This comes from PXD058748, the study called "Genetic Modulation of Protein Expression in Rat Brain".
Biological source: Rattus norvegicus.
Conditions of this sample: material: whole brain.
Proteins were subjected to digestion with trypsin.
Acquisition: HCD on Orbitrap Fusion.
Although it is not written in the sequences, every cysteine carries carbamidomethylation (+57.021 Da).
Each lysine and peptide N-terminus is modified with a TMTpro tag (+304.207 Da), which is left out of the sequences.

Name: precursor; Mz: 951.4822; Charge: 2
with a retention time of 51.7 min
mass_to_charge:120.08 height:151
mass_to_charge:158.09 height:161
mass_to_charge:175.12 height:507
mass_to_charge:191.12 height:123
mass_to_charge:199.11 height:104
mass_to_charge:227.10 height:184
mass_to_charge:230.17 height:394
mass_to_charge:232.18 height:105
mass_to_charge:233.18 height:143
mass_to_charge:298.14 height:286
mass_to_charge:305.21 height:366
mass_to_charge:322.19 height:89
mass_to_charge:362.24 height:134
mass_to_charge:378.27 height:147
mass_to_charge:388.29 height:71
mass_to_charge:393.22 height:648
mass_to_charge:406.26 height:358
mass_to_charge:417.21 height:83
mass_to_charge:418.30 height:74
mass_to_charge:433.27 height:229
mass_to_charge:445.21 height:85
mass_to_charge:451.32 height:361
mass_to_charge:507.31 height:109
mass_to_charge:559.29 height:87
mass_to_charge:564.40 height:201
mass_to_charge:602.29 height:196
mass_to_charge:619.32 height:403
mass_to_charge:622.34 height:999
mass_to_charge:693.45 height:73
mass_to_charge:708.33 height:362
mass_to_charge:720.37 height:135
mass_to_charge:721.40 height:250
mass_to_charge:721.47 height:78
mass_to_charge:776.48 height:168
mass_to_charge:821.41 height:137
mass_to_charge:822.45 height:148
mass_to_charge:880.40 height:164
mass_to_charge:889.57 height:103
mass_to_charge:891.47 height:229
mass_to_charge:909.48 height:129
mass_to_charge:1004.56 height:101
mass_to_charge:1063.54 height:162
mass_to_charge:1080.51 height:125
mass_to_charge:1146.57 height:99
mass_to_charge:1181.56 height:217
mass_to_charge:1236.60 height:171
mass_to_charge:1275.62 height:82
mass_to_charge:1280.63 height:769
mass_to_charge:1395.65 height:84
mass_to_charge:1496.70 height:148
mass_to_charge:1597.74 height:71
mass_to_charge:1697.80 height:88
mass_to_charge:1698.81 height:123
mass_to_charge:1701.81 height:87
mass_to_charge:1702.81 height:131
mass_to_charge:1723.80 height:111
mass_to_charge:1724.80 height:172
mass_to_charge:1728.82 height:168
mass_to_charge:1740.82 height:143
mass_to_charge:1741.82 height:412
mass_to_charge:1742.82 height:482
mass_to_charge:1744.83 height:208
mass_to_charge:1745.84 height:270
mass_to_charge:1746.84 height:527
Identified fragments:
| m/z | ion |
|---|---|
| 175.12 | y1+ +R |
| 322.19 | y2+ +F |
| 393.22 | y3+ +A |
| 619.32 | y5+ +PE |
| 720.37 | y6+ +T |
| 880.40 | y7+ +C |
| 1080.51 | y9+ +SL |
| 1181.56 | y10+ +T |
| 1280.63 | y11+ +V |
| 1395.65 | y12+ +D |
| 1496.70 | y13+ +T |
| 406.26 | b1+ +T |
| 507.31 | b2+ +T |
| 622.34 | b3+ +D |
| 721.40 | b4+ +V |
| 822.45 | b5+ +T |
| 909.48 | b6+ +S |
| 158.09 | y1-NH3+ |
| 602.29 | y5-NH3+ |
| 891.47 | b6-H2O+ |
| 1004.56 | b7-H2O+ |
| 378.27 | a1+ |
| 199.11 | internal TP |
| 227.10 | internal PE |
| 298.14 | internal PEA |
| 445.21 | internal PEAF |
| 120.08 | imm. F |
| 305.21 | tag ion |
Plausible peptides:
1) TTDVTSLCTPEAFR, 99%
Modified residues: only the fixed ones; Elemental formula: C75[13C]7H133N19[15N]2O28S; Backbone bonds with an ion: 12 of 13; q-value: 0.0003; Neutral mass: 1900.950 Da